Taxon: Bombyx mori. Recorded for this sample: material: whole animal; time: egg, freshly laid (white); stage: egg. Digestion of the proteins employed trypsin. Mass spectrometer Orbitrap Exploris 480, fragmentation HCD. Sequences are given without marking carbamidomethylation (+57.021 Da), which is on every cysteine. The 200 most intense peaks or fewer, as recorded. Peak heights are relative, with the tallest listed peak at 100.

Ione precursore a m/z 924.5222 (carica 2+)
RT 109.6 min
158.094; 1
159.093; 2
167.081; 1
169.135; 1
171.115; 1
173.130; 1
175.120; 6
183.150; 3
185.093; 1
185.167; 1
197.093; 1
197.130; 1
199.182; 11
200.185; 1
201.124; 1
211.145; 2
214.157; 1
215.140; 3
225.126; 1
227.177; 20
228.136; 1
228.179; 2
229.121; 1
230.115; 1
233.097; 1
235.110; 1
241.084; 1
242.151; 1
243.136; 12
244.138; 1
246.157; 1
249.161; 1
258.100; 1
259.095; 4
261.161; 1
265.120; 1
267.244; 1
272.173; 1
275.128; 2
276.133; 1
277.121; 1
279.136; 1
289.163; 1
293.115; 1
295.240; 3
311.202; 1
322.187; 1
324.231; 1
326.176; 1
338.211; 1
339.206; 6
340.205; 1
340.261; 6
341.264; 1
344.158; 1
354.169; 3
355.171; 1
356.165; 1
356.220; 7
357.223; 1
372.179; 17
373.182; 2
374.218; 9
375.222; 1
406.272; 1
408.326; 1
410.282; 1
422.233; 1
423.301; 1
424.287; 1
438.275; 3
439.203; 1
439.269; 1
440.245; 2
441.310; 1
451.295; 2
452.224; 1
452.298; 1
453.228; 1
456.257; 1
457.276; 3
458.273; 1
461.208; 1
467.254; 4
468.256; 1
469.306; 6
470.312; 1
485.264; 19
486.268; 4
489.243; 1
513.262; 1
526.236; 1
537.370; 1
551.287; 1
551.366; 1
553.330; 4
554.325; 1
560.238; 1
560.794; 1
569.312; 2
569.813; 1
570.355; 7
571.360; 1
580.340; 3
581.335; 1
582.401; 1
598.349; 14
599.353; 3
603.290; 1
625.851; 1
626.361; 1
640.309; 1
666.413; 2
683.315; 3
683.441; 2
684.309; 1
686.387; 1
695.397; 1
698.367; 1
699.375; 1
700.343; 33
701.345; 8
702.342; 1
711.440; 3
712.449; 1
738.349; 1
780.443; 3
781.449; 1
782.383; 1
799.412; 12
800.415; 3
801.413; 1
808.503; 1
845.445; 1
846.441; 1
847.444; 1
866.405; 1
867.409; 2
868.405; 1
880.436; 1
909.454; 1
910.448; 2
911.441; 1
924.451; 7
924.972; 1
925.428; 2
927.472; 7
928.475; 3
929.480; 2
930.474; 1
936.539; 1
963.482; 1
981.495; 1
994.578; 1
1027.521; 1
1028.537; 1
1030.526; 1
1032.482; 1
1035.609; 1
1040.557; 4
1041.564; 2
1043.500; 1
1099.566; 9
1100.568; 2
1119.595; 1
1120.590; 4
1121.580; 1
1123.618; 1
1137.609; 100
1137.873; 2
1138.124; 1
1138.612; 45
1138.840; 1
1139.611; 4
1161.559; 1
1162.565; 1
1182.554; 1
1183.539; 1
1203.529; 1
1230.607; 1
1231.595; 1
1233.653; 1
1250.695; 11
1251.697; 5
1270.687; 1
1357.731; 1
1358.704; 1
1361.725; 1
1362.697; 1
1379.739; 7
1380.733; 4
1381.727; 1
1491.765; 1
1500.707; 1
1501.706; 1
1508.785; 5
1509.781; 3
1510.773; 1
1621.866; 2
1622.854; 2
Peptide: ILLEELPLQVPNDQAR
Confidence: 99%
Could also be: none in contention
Mods: none
Monoisotopic mass: 1847.0153 Da
Bonds covered: 14 of 15
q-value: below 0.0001
From protein: Twinfilin (101740059, A0A8R2AQZ4)
Residues: 220-235
Assigned peaks: 1137.609 (y10); 1138.612 (y10 M+1); 700.343 (y6); 227.177 (b2); 485.264 (int(LLEE)); 372.179 (int(LEE)); 598.349 (b5); 799.412 (y7); 243.136 (int(LE)); 1250.695 (y11); 199.182 (a2); 374.218 (y3); 701.345 (y6 M+1); 927.472 (y8); 356.220 (int(LLE)); 570.355 (a5); 1379.739 (y12); 339.206 (int(PLQ)); 175.120 (y1); 469.306 (b4); 340.261 (b3); 1251.697 (y11 M+1); 1508.785 (y13); 1040.557 (y9); 259.095 (int(EE)); 1380.733 (y12 M+1); 486.268 (int(LLEE) M+1); 1120.590 (y10-NH3); 1139.611 (y10 M+2); 800.415 (y7 M+1); 683.315 (y6-NH3); 1509.781 (y13 M+1); 215.140 (int(LE-CO)); 438.275 (int(PLQV)); 599.353 (b5 M+1); 354.169 (int(LEE-H2O)); 928.475 (y8 M+1); 183.150 (int(LP-CO)); 580.340 (b5-H2O); 711.440 (b6); 1621.866 (y14); 211.145 (int(LP)); 373.182 (int(LEE) M+1); 569.312 (y10²⁺); 451.295 (b4-H2O); 910.448 (y8-NH3); 228.179 (b2 M+1); 1041.564 (y9 M+1); 683.441 (a6); 929.480 (y8 M+2); 197.130 (int(VP)); 375.222 (y3 M+1); 441.310 (a4); 242.151 (int(LQ)); 246.157 (y2); 571.360 (a5 M+1); 452.298 (b4-H2O M+1); 1361.725 (y12-H2O); 244.138 (int(LE) M+1); 338.211 (int(LLE-H2O)); 1119.595 (y10-H2O); 625.851 (y11²⁺); 470.312 (b4 M+1); 909.454 (y8-H2O); 569.813 (y10²⁺ M+1); 158.094 (y1-NH3); 782.383 (y7-NH3); 712.449 (b6 M+1); 340.205 (int(PLQ) M+1); 603.290 (y5); 801.413 (y7 M+2); 489.243 (y4); 341.264 (b3 M+1); 200.185 (a2 M+1); 357.223 (int(LLE) M+1); 241.084 (int(EE-H2O)); 355.171 (int(LEE-H2O) M+1); 324.231 (int(LPL)); 1510.773 (y13 M+2); 560.794 (y10-NH3²⁺); 228.136 (int(QV)); 1381.727 (y12 M+2); 214.157 (int(LQ-CO)); 169.135 (int(VP-CO)); 1491.765 (y13-NH3); 225.126 (int(LE-H2O))